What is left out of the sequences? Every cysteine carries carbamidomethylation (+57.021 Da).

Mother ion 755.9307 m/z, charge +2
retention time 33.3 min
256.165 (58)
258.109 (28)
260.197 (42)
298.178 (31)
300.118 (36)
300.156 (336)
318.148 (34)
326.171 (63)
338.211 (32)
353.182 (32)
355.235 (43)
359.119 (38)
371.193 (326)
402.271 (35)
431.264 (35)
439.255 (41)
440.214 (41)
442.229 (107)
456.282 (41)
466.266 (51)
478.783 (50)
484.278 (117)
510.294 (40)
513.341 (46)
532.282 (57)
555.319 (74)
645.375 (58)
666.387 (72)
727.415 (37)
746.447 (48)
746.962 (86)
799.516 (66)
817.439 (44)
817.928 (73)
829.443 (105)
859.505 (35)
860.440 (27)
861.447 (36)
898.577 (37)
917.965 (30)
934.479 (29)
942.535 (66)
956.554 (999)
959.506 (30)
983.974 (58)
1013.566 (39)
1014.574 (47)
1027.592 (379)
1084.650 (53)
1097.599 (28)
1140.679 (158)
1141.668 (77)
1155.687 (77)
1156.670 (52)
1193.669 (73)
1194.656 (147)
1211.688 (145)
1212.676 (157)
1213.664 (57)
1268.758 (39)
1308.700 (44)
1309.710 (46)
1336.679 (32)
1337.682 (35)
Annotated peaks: y_9 at 956.554 | y_10 at 1027.592 | b_3 at 300.156 | b_4 at 371.193 | y_11 at 1140.679 | b_5 at 484.278 | b_6 at 555.319 | y_6 at 645.375 | int. ALA at 256.165 | y_5 at 532.282 | b_5-H2O at 466.266 | y_9^2 at 478.783 | a_5 at 456.282 | y_8 at 859.505 | b_4-H2O at 353.182
Interpretation: DALALAPTLLSAQAR
Estimated probability: 99%
Precursor error: -3.1 ppm
Intensity explained: 51%
Backbone bonds with an ion: 7 of 14
Source protein: Adventurous gliding motility protein (MXAN_2915, Q1D897)
Neutral mass: 1509.847 Da
Residues the ladder does not order: D1-L3, T8-L9, S11-R15

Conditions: The sample material stems from Myxococcus xanthus DK 1622. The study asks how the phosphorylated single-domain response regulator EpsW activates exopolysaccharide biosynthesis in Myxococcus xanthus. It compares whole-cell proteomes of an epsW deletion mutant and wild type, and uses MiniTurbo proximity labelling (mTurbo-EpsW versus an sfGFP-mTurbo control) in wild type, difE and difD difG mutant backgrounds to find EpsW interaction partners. The protease used was trypsin. Data were collected with HCD fragmentation on Orbitrap Exploris 480.